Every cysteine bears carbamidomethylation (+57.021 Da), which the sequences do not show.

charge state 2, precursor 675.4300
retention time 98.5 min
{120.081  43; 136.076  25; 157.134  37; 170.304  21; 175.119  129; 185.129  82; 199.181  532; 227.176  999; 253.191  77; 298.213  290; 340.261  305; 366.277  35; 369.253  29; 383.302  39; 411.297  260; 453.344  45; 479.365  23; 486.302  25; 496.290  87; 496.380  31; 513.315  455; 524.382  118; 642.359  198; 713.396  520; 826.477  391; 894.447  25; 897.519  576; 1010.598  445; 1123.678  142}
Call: LLILALAEPQLR - 99%
Elemental formula: C63H112N16O16; Theoretical neutral mass: 1348.8442 Da; Share of listed intensity explained: 94%; Cleavages seen: 8 of 11; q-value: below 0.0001; Measured neutral mass: 1348.845 Da
Fragment ions:
175.119 → y1 +R
513.315 → y4 +PQL
642.359 → y5 +E
713.396 → y6 +A
826.477 → y7 +L
897.519 → y8 +A
1010.598 → y9 +L
1123.678 → y10 +I
227.176 → b2 +LL
340.261 → b3 +I
453.344 → b4 +L
524.382 → b5 +A
496.290 → y4-17
199.181 → a2
157.134 → int(LA-28)
185.129 → int(LA)
298.213 → int(ILA)
369.253 → int(LALA)
411.297 → int(LILA)

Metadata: The sample was sourced from Microbacterium sp. Sample conditions: strain: HG3. Digestion protease: trypsin. Run on Q Exactive HF.